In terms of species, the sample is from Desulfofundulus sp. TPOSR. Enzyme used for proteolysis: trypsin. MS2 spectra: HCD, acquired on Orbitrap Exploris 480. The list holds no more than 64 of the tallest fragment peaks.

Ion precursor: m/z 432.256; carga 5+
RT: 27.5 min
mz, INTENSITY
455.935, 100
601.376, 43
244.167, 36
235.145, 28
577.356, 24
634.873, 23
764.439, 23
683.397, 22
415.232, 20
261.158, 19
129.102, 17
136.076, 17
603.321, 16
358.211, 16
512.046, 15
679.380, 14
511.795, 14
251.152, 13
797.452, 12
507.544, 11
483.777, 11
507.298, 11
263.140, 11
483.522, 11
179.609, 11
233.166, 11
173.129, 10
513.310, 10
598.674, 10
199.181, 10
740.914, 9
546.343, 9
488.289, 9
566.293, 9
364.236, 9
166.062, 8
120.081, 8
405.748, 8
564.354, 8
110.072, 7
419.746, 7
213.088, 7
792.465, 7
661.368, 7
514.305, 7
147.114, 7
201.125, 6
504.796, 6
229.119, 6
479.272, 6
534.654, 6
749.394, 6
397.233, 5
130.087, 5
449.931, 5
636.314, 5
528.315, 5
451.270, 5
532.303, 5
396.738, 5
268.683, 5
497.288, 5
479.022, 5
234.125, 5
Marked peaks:
y1 147.114
y3 261.158
y4 358.211
y4++ 179.609
y5 415.232
y6 528.315
y10++ 513.310
y11++ 577.356
y12++ 634.873
y13++ 683.397
y13+++ 455.935
y14++ 740.914
y15++ 797.452
y17+++ 598.674
b3 364.236
b5 564.354
b7 792.465
b7++ 396.738
y1-H2O 129.102
y1-NH3 130.087
y10-NH3++ 504.796
b5-H2O 546.343
a2 199.181
internal TV-CO 173.129
internal TV 201.125
internal DP 213.088
internal ID 229.119
internal IH 251.152
internal IHTV 451.270
imm. H 110.072
Leading candidate: IIHTVIDPDKIREVIGPGGK
Conf.: likely
Close rivals: ILHTVIDPDKIREVIGPGGK, long shot
Neutral mass: 2156.244 Da